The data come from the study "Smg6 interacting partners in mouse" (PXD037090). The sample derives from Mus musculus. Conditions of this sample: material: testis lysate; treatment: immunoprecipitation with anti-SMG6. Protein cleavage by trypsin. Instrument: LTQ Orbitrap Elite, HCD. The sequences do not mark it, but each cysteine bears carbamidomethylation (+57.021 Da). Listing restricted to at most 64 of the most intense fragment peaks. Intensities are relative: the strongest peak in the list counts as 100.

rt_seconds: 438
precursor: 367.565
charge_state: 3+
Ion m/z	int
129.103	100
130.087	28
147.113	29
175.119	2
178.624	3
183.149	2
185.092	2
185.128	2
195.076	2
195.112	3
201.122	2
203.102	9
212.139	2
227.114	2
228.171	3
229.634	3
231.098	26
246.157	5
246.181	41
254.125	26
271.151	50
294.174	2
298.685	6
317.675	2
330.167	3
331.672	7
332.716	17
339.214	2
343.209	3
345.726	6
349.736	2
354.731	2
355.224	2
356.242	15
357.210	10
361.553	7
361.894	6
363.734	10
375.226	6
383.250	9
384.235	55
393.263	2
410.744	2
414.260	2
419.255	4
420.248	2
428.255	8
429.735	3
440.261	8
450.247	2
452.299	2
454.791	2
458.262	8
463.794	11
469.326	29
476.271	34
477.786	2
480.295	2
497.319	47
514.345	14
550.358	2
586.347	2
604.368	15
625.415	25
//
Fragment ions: 147.113 [y1+ +K] | 246.181 [y2+ +V] | 375.226 [y3+ +E] | 476.271 [y4+ +T] | 604.368 [y5+ +K] | 271.151 [b2+ +NR] | 384.235 [b3+ +I] | 497.319 [b4+ +I] | 625.415 [b5+ +K] | 363.734 [b6++ +T] | 428.255 [b7++ +E] | 477.786 [b8++ +V] | 129.103 [y1-H2O+] | 130.087 [y1-NH3+] | 228.171 [y2-H2O+] | 357.210 [y3-H2O+] | 458.262 [y4-H2O+] | 229.634 [y4-H2O++] | 294.174 [y5-NH3++] | 254.125 [b2-NH3+] | 480.295 [b4-NH3+] | 354.731 [b6-H2O++] | 355.224 [b6-NH3++] | 419.255 [b7-H2O++] | 356.242 [a3+] | 469.326 [a4+] | 203.102 [internal TE-CO] | 231.098 [internal TE] | 330.167 [internal TEV]
Sequence: NRIIKTEVK, 0.99
Modifications: none; Calculated monoisotopic mass: 1099.6713 Da; Explained intensity: 80%; Measured neutral mass: 1099.673 Da; Order not fixed by the main ion series: N1-R2